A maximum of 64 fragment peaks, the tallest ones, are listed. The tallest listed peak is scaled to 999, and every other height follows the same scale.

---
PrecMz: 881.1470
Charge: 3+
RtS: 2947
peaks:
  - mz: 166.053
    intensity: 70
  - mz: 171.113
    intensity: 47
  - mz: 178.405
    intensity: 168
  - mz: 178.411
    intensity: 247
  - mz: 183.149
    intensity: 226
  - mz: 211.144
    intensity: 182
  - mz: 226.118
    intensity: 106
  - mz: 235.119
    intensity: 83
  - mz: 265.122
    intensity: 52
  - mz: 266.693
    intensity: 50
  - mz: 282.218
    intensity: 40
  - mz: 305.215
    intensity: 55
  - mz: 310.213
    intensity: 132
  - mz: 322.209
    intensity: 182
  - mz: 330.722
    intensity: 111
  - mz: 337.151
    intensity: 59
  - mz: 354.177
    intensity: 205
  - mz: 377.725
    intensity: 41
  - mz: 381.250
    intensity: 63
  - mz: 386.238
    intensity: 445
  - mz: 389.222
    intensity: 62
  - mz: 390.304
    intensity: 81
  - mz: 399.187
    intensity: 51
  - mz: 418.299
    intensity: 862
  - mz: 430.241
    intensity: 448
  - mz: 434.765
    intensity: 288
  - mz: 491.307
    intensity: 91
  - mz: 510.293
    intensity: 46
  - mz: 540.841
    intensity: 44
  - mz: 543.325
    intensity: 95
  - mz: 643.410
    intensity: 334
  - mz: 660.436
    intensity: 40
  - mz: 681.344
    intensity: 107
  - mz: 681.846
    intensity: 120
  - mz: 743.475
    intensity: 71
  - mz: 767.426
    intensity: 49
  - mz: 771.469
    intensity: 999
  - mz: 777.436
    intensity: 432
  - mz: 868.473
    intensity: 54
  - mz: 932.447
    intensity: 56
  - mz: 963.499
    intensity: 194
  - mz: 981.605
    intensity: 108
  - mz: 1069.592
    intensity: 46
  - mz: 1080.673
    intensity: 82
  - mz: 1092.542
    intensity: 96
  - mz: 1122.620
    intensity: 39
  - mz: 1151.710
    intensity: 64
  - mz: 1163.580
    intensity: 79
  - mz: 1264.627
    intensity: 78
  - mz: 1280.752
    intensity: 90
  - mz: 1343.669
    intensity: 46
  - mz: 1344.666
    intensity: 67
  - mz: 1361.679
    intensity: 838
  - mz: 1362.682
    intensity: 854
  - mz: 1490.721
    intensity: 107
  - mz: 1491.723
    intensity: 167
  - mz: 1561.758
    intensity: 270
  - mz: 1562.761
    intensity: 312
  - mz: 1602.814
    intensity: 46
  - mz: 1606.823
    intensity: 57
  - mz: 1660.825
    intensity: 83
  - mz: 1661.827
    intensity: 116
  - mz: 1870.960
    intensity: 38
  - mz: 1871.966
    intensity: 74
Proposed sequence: [TMTpro]-LPQQPLVAEPTAEGEPHLPTGR, probability 0.99
Modifications: a TMTpro tag on the N-terminus; Calculated mass: 2640.4196 Da; Precursor error: -0.2 ppm; Share of listed intensity explained: 79%; Bond coverage: 14 of 21; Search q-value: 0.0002; Neutral mass: 2640.419 Da; Residues whose order the peaks leave open: P2-Q3, P5-L6, G14-E15, P16-H17, P19-R22
Ions assigned:
- 171.113: internal VA
- 183.149: internal PL-CO
- 211.144: internal PL
- 226.118: internal PQ
- 235.119: internal PH
- 305.215: whole tag
- 310.213: internal PLV
- 354.177: internal PQQ
- 381.250: internal PLVA
- 389.222: y7^2
- 390.304: a1
- 399.187: internal AEPT
- 418.299: b1
- 430.241: y4
- 510.293: internal PLVAE
- 543.325: y5
- 643.410: b3
- 681.344: y13^2
- 681.846: y13^2 isotope
- 743.475: a4
- 771.469: b4
- 777.436: y7
- 963.499: y9
- 981.605: b6
- 1080.673: b7
- 1092.542: y10
- 1151.710: b8
- 1163.580: y11
- 1264.627: y12
- 1280.752: b9
- 1343.669: y13-H2O
- 1344.666: y13-H2O isotope
- 1361.679: y13
- 1362.682: y13 isotope
- 1490.721: y14
- 1491.723: y14 isotope
- 1561.758: y15
- 1562.761: y15 isotope
- 1660.825: y16
- 1661.827: y16 isotope
- 1870.960: y18
- 1871.966: y18 isotope

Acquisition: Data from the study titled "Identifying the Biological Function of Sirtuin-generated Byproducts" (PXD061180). Sample organism: Homo sapiens. Recorded for this sample: strain: HCT116; material: cell lysate; extract: soluble fraction after 48-58 °C heat gradient; multiplexed treatments: water control, O-acetyl-ADP-ribose, ADP-ribose, nicotinamide, NAD, AMP (1 mM each). Proteins were subjected to digestion with trypsin. Spectra were acquired by HCD fragmentation; the instrument was Orbitrap Fusion Lumos.